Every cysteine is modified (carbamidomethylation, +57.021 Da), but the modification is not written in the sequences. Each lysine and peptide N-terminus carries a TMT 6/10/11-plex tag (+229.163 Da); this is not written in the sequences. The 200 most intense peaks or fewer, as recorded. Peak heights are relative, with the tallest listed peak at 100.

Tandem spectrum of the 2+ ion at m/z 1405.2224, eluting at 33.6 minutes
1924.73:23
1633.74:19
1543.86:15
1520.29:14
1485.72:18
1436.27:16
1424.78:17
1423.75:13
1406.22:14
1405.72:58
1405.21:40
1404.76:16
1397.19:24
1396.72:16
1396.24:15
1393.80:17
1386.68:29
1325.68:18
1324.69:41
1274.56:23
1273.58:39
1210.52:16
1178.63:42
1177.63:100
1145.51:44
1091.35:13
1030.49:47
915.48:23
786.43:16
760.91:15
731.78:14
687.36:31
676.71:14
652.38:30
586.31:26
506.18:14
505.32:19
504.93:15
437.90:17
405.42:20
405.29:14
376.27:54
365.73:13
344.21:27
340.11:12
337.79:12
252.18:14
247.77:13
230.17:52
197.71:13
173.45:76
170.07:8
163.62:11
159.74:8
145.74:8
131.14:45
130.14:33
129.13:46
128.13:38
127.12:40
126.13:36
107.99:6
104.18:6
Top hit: NQNTVEDDQIVFPDEALFEK - 99%
Mods: only the fixed ones
Measured neutral mass: 2808.430 Da
Ions assigned: reporter = 126.13 | reporter = 127.12 | reporter = 128.13 | reporter = 129.13 | reporter = 130.14 | reporter = 131.14 | whole tag = 230.17 | b1 = 344.21 | y1 = 376.27 | y2 = 505.32 | b3 = 586.31 | y3 = 652.38 | b4 = 687.36 | b5 = 786.43 | b6 = 915.48 | b7 = 1030.49 | b8 = 1145.51 | y8 = 1177.63 | y8 isotope = 1178.63 | b9 = 1273.58 | y9 = 1324.69 | b10 = 1386.68 | parent-NH3++ = 1396.72 | parent++ = 1405.21 | parent++ isotope = 1405.72 | parent++ 2nd isotope = 1406.22 | y10 = 1423.75 | b11 = 1485.72

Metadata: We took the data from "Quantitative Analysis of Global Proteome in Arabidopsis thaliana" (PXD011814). Sample from Arabidopsis thaliana. Protease for the digest: trypsin. Acquisition: HCD on Q Exactive.